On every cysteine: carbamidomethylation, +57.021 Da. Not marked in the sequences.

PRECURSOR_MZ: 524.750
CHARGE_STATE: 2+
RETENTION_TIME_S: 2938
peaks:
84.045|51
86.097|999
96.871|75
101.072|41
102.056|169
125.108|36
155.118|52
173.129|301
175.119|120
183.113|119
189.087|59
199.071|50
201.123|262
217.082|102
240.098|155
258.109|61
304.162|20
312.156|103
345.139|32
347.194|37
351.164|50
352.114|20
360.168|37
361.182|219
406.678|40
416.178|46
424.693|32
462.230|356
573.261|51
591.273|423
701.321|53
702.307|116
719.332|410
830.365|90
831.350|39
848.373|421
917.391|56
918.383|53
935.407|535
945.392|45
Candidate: LSEQETGER 0.99
Modified residues: none
Elemental formula: C41H69N13O19
Monoisotopic mass: 1047.4833 Da
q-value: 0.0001
Peak labels: 84.05 = imm E-18, 86.10 = imm L/I, 101.07 = imm Q, 102.06 = imm E, 173.13 = a2, 175.12 = y1, 183.11 = b2-18, 189.09 = int(SE-28), 199.07 = int(SE-18), 201.12 = b2, 217.08 = int(SE), 240.10 = int(EQ-18), 258.11 = int(EQ), 304.16 = y2, 312.16 = b3-18, 345.14 = int(SEQ), 351.16 = y6-18^2, 360.17 = y6^2, 361.18 = y3, 416.18 = y7-17^2, 424.69 = y7^2, 462.23 = y4, 573.26 = y5-18, 591.27 = y5, 701.32 = y6-18, 702.31 = y6-17, 719.33 = y6, 830.37 = y7-18, 831.35 = y7-17, 848.37 = y7, 917.39 = y8-18, 918.38 = y8-17, 935.41 = y8

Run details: Digestion: trypsin. Fragmentation: HCD; instrument: Q Exactive.